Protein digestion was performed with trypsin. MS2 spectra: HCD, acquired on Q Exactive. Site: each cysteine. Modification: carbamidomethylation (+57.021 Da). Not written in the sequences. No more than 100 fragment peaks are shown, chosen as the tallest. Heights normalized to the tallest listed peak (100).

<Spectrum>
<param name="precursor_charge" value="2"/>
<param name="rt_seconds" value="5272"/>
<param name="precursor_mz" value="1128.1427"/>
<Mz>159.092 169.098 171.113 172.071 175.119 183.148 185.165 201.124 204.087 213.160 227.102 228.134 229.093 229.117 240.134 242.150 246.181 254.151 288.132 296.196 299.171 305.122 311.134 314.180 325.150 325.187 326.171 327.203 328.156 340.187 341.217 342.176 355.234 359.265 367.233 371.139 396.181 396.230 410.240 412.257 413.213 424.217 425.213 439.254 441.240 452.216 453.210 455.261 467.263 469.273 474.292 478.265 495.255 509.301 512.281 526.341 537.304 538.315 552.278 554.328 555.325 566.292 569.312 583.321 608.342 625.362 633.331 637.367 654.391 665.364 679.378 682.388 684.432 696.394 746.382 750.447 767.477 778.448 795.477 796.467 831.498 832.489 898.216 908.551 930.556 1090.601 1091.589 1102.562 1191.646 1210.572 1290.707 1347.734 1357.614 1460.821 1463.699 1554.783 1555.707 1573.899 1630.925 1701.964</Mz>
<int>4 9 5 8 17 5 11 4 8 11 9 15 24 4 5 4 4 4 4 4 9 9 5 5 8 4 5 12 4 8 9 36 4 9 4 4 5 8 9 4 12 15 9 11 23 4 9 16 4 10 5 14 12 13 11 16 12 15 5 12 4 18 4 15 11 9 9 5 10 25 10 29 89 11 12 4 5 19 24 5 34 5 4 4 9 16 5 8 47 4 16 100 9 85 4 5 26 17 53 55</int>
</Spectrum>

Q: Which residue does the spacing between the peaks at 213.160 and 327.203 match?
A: A difference of 114.043 is observed; it matches asparagine (N), residue mass 114.043.

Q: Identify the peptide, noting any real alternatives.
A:
#1 IVNGGIAGIIGVTCVFPLDLVK (99%)

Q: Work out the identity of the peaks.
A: 1347.73 y_12; 684.43 y_6; 1460.82 y_13; 1701.96 y_16; 1630.93 y_15; 1191.65 y_10; 342.18 NGGI internal; 831.50 y_7; 682.39 b_8; 665.36 b_8-17; 229.09 NGG internal; 795.48 b_9; 441.24 b_5; 778.45 b_9-17; 1573.90 y_14; 1090.60 y_9; 1290.71 y_11; 228.13 GGI internal; 424.22 b_5-17; 327.20 b_3; 537.30 b_6-17; 554.33 b_6; 608.34 b_7-17; 439.25 PLDL internal; 185.17 a_2; 213.16 b_2; 654.39 a_8; 930.56 y_8; 341.22 GIIG internal; 625.36 b_7; 299.17 GGIA internal; 359.27 y_3; 172.07 NG internal; 326.17 PLD internal; 171.11 GI internal; 767.48 a_9; 474.29 y_4; 229.12 LD internal; 908.55 b_10; 242.15 GIA internal; 246.18 y_2; 355.23 IAGI internal; 201.12 VT internal

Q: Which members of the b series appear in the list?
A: b2, b3, b5, b6, b7, b8, b9 and b10.

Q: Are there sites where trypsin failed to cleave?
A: No site was missed.

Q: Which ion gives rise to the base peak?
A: m/z 1347.734 is identified as y_12, representing the last 12 residues (GVTCVFPLDLVK), charge 1+.